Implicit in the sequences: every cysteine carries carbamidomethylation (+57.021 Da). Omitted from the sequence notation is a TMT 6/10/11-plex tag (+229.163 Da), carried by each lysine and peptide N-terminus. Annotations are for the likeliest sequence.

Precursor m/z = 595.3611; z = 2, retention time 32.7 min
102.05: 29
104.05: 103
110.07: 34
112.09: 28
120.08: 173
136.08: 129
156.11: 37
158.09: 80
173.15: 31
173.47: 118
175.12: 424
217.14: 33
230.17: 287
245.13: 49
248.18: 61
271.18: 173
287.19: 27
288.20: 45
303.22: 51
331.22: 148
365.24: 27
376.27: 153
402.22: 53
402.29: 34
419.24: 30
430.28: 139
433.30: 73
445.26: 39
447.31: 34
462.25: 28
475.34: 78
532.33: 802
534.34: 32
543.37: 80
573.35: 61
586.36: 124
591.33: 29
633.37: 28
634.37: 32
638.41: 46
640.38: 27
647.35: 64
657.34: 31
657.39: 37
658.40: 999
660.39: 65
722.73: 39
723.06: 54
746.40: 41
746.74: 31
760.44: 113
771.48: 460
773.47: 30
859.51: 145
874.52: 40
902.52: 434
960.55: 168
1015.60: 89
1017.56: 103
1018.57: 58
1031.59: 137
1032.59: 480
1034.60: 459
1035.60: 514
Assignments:
ion	m/z
y1	175.12
y2	288.20
y3	419.24
y4	532.33
y5	647.35
y6	760.44
y7	859.51
b1	331.22
b2	430.28
b3	543.37
b4	658.40
b5	771.48
b6	902.52
b7	1015.60
y1-NH3	158.09
y2-NH3	271.18
y3-NH3	402.22
b4-H2O	640.38
a1	303.22
a2	402.29
a6	874.52
prec-H2O^2	586.36
int LM-CO	217.14
int LM	245.13
immonium M	104.05
immonium R-NH3	112.09
intact tag	230.17
ID: TVLDLMLR (prob. 99%)
PTMs: only the fixed ones
Matched intensity: 59%
Backbone bonds with an ion: 7 of 7
From protein: ATP citrate synthase (CTHT_0015970, G0S248)
Location: 376-383
Protein's organism: Chaetomium thermophilum
Measured neutral mass: 1188.708 Da
Order not fixed by the main ion series: none

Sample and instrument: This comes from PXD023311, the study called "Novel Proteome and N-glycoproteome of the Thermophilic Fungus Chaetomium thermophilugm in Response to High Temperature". Species sampled: Thermochaetoides thermophila. Protease used: trypsin. MS2 spectra: HCD, acquired on Q Exactive Plus.